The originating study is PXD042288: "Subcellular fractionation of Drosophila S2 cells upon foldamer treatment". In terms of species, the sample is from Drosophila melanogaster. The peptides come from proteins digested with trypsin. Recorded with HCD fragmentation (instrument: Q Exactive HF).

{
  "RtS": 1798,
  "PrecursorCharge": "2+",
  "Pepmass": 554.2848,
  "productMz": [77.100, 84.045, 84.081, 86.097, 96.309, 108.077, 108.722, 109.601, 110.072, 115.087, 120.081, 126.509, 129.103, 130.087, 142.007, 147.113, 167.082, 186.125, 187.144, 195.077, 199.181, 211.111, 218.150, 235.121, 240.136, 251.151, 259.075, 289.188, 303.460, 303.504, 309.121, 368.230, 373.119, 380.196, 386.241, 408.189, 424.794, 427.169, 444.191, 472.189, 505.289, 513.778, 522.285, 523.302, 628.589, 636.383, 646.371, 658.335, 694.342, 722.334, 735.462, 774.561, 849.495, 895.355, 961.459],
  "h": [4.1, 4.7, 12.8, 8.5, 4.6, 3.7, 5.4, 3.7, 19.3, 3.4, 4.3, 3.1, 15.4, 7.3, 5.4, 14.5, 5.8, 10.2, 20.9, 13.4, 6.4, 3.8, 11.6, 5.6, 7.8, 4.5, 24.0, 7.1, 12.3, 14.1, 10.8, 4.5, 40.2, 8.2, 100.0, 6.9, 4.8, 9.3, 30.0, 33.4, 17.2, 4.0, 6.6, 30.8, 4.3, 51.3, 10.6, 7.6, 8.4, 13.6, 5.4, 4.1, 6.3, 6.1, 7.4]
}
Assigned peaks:
- 147.113: y1 +K
- 218.150: y2 +A
- 289.188: y3 +A
- 386.241: y4 +P
- 523.302: y5 +H
- 636.383: y6 +L
- 368.230: y7(2+) +V
- 849.495: y8 +N
- 259.075: b2 +(pyro)-QM(ox)
- 373.119: b3 +N
- 472.189: b4 +V
- 722.334: b6 +LH
- 961.459: b9 +PAA
- 129.103: y1-18
- 130.087: y1-17
- 195.077: b2-64
- 309.121: b3-64
- 408.189: b4-64
- 658.335: b6-64
- 84.045: a1
- 444.191: a4
- 522.285: precursor-64(2+)
- 235.121: int. HP
- 240.136: int. PAA
- 251.151: int. LH
- 84.081: Imm-K-17
- 86.097: Imm-L/I
- 110.072: Imm-H
Candidates:
1. (pyro)-QM(ox)NVLHPAAK, probability 99%
PTMs: cyclisation to pyroglutamate on the N-terminus and oxidation on M2; Formula: C48H78N14O14S; Monoisotopic mass: 1106.5543 Da; Error: +0.7 ppm; Share of listed intensity explained: 72%; Cleavages seen: 8 of 9; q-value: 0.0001; Protein's organism: Drosophila melanogaster; Stretches of unproven order: Q1-M2